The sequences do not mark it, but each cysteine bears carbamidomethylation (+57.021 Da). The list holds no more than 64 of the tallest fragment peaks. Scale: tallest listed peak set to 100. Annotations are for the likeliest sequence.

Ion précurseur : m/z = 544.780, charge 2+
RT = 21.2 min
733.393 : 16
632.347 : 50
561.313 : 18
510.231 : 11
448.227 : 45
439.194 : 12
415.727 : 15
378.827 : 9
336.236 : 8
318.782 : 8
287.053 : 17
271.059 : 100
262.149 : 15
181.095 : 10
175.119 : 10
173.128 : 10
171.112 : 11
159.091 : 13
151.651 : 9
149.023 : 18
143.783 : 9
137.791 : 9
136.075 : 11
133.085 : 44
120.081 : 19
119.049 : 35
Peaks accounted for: immonium F = 120.081; immonium W = 159.091; y1 = 175.119; y2 = 262.149; y7(2+) = 415.727; b4-18 = 439.194; y3 = 448.227; b5-18 = 510.231; y4 = 561.313; y5 = 632.347; y6 = 733.393
Best candidate: [Gln->pyro-Glu]-QFPTALWSR
ID confidence: 99%
Intensity explained: 42%
Backbone bonds with an ion: 7 of 8
Protein match: WD40 repeat-containing protein (DDB_G0293070, Q54CB5)
Precursor neutral mass: 1087.545 Da

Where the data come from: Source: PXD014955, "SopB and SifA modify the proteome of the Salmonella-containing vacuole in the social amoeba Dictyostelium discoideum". The study's record names Dictyostelium discoideum and Salmonella enterica subsp. enterica serovar Typhimurium str. 14028S. Protein digestion was performed with trypsin. Acquisition details: instrument Q Exactive, fragmentation HCD.